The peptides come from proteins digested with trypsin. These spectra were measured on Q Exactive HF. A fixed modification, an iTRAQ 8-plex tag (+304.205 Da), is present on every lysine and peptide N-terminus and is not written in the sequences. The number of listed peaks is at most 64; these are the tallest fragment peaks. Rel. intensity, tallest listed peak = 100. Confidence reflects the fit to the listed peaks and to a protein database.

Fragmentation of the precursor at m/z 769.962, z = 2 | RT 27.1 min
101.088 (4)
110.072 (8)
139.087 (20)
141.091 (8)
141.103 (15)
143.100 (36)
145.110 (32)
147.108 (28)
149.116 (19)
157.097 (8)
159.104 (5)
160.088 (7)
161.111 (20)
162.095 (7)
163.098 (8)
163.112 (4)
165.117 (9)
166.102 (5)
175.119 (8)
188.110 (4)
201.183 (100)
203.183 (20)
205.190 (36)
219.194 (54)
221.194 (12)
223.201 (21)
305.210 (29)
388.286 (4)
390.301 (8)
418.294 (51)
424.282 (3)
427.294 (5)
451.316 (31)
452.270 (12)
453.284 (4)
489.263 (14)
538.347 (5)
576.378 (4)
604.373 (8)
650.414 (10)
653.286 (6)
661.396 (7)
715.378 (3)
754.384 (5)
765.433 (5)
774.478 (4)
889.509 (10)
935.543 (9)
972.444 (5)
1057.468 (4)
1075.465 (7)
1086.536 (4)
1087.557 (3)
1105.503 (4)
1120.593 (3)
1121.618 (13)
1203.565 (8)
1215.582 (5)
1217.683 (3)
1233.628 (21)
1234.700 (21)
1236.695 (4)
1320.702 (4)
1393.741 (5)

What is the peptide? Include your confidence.
LWGLDAQK [0.99]

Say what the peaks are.
451.316 (y1), 650.414 (y3), 765.433 (y4), 935.543 (y6), 1121.618 (y7), 418.294 (b1), 604.373 (b2), 661.396 (b3), 774.478 (b4), 889.509 (b5), 390.301 (a1), 576.378 (a2), 305.210 (whole tag)

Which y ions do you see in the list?
y1, y3, y4, y6 and y7.

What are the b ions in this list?
b1, b2, b3, b4 and b5.

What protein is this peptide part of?
SUMO-activating enzyme subunit 1 (A0A3Q1GMN0), residues 26 to 33.

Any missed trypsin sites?
It has none.